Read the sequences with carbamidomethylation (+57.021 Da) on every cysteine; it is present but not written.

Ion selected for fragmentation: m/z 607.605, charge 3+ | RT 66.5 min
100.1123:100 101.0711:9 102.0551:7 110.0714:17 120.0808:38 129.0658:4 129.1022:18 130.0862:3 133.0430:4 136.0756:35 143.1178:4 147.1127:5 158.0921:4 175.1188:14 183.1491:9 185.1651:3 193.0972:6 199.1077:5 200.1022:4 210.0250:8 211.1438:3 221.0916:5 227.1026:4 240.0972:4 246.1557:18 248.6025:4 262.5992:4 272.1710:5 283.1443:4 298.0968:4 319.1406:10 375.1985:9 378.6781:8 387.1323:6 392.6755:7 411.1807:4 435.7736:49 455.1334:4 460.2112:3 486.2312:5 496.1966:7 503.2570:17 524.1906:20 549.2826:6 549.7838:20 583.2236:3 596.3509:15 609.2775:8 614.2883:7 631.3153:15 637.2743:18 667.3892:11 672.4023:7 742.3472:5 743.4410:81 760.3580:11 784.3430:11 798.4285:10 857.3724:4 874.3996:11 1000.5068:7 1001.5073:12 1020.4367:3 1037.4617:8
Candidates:
1. PECHLFYNEQQEAR (confident, 99%)
Modified residues: only the fixed ones; Formula: C78H113N23O26S; Protein: Insulin-like growth factor-binding protein 2 (IGFBP2, P18065); Location: 304-317; Organism: Homo sapiens; Order not shown by the fragments: P1-E2
Marked peaks:
| m/z | ion |
|---|---|
| 101.0711 | Q immonium |
| 102.0551 | E immonium |
| 110.0714 | H immonium |
| 120.0808 | F immonium |
| 133.0430 | C(cam) immonium |
| 136.0756 | Y immonium |
| 158.0921 | y1-NH3 |
| 175.1188 | y1 |
| 199.1077 | a2 |
| 227.1026 | b2 |
| 246.1557 | y2 |
| 262.5992 | b4²⁺ |
| 319.1406 | b5²⁺ |
| 375.1985 | y3 |
| 387.1323 | b3 |
| 392.6755 | b6²⁺ |
| 411.1807 | internal-CHL |
| 486.2312 | y4-NH3 |
| 496.1966 | a4 |
| 503.2570 | y4 |
| 524.1906 | b4 |
| 609.2775 | a5 |
| 614.2883 | y5-NH3 |
| 631.3153 | y5 |
| 637.2743 | b5 |
| 742.3472 | y6-H2O |
| 760.3580 | y6 |
| 784.3430 | b6 |
| 857.3724 | y7-NH3 |
| 874.3996 | y7 |
| 1020.4367 | y8-NH3 |
| 1037.4617 | y8 |

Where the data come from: Sample organism: Homo sapiens. Fragmentation method: HCD.